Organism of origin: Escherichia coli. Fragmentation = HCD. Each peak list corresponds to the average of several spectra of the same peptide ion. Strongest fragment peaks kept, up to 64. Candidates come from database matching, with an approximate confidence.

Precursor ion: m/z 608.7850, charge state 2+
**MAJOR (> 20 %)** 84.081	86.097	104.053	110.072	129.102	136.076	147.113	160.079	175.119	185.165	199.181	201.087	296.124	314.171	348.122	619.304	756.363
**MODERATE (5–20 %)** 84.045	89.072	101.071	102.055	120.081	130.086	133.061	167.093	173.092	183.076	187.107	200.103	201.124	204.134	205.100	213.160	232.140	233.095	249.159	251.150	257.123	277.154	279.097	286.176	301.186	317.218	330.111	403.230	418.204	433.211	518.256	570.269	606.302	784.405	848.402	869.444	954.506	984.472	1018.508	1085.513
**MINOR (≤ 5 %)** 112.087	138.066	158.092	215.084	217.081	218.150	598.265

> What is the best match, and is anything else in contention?
MTDLHTDVER, 99%

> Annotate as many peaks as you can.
{"y1 +R": 175.119, "y3 +VE": 403.230, "y4 +D": 518.256, "y5 +T": 619.304, "y6 +H": 756.363, "y7 +L": 869.444, "y8 +D": 984.472, "y9 +T": 1085.513, "b2 +MT": 233.095, "b3 +D": 348.122, "b5 +LH": 598.265, "y1-NH3": 158.092, "b2-H2O": 215.084, "b3-H2O": 330.111, "a2": 205.100, "a5": 570.269, "internal-TD": 217.081, "internal-LH": 251.150, "immonium E-H2O": 84.045, "immonium L/I": 86.097, "immonium E": 102.055, "immonium M": 104.053, "immonium H": 110.072, "immonium R-NH3": 112.087}